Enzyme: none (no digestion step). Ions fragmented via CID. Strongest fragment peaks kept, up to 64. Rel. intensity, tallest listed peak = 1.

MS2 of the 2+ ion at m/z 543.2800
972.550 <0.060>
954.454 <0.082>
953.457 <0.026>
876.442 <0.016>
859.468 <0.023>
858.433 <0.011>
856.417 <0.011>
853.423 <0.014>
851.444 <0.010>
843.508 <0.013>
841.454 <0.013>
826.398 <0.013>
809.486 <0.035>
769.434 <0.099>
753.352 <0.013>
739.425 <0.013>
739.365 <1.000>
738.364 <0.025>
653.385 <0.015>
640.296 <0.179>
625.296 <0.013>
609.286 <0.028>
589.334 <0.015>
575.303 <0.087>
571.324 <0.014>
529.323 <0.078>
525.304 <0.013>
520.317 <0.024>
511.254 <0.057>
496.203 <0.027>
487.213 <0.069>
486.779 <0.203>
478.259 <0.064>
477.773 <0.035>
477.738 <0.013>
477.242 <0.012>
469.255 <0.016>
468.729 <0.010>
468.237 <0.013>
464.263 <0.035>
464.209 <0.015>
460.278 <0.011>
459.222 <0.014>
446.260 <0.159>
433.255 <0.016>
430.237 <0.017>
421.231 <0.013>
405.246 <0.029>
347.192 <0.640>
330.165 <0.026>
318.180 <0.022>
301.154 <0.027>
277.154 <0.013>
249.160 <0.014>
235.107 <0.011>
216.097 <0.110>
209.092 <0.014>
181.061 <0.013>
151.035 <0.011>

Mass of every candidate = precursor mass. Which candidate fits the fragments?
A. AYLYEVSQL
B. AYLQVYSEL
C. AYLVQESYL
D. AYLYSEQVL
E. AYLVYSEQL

It is A, AYLYEVSQL. b and y ions matched in the spectrum: 11 for A, 4 for B, 4 for C, 6 for D and 5 for E.

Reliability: 99%
Labelled peaks: 216.10 (internal SQ) | 235.11 (b2) | 249.16 (internal YL-CO) | 277.15 (internal YL) | 330.17 (y3-NH3) | 347.19 (y3) | 446.26 (y4) | 511.25 (b4) | 575.30 (y5) | 640.30 (b5) | 738.36 (y6) | 739.37 (b6) | 826.40 (b7) | 851.44 (y7) | 954.45 (b8)